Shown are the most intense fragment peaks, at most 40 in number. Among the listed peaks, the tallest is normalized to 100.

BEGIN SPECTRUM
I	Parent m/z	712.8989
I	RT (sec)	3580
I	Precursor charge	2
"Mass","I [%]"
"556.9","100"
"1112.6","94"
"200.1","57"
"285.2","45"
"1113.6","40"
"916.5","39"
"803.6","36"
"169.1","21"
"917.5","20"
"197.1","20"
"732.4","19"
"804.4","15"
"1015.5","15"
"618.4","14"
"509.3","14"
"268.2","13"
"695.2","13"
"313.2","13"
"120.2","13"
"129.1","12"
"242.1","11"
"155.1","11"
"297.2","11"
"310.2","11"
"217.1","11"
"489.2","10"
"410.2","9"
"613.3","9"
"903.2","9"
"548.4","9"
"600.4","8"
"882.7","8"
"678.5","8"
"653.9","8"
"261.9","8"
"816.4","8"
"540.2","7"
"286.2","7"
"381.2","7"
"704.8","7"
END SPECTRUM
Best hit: AGALPVLANEGGLSR
Probability: 99%
Modified residues: none | Chemical formula: C61H105N19O20 | Theoretical neutral mass: 1423.7783 Da | Precursor mass error: +3.5 ppm | Cleavages seen: 9 of 14 | Organism: Methylorubrum extorquens | Order taken from the database: A1-G2, G11-R15
Fragment ions: b2 (129.1) | b3 (200.1) | a4 (285.2) | b4 (313.2) | b5 (410.2) | y5 (489.2) | b6 (509.3) | y11++ (556.9) | y6-H2O (600.4) | y12++ (613.3) | y6 (618.4) | y7 (732.4) | y8 (803.6) | y8 M+1 (804.4) | y9 (916.5) | y9 M+1 (917.5) | y10 (1015.5) | y11 (1112.6) | y11 M+1 (1113.6)

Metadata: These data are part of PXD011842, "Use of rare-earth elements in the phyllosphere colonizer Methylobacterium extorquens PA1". Sample from Methylorubrum extorquens PA1. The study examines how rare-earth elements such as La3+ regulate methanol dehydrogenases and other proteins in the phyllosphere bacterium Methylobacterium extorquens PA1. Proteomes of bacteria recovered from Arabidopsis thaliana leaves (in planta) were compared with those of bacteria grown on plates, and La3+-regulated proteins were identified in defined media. Sample details: strain: PA1; material: bacterial cells; setting: in planta (Arabidopsis thaliana phyllosphere). Digested with trypsin. Instrument: Orbitrap Fusion (fragmentation by HCD). The fragment scans are low resolution (about ±0.5 m/z).